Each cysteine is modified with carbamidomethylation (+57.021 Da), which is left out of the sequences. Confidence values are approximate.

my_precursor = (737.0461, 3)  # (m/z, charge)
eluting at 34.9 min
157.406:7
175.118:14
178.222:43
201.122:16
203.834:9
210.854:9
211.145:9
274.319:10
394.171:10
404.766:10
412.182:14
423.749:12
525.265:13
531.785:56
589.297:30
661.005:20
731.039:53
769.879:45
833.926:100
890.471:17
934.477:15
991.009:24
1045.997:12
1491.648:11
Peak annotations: y14^2+ (833.926), y9^2+ (531.785), prec-18^3+ (731.039), y13^2+ (769.879), y10^2+ (589.297), y17^2+ (991.009), y17^3+ (661.005), y15^2+ (890.471), a2 (201.122), y1 (175.118), b4-18 (412.182), b5-18 (525.265), y7^2+ (423.749)
Interpretation: EVNSIKVFDDSEGRPVYVR
P(correct): 90%
Runners-up: nothing close
Formula: C97H153N27O32; Error: -0.5 ppm; Source protein: DNA topoisomerase 1 (topA, A0R5D9); Location: 635-653; Measured neutral mass: 2208.116 Da; Stretches of unproven order: E1-V2, N3-S4, V7-D9, S11-E12, G13-V18

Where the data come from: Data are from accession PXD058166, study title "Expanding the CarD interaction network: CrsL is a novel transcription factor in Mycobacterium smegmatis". The sample material stems from Mycolicibacterium smegmatis. Experimental condition: material: cells; genotype: wild type (untagged); time: exponential phase (6 h); medium: Middlebrook 7H9 with 0.2% glycerol and 0.05% Tween 80; extract: anti-FLAG immunoprecipitation eluate. Enzyme: trypsin. How were the spectra acquired? On Orbitrap Fusion Lumos, using HCD.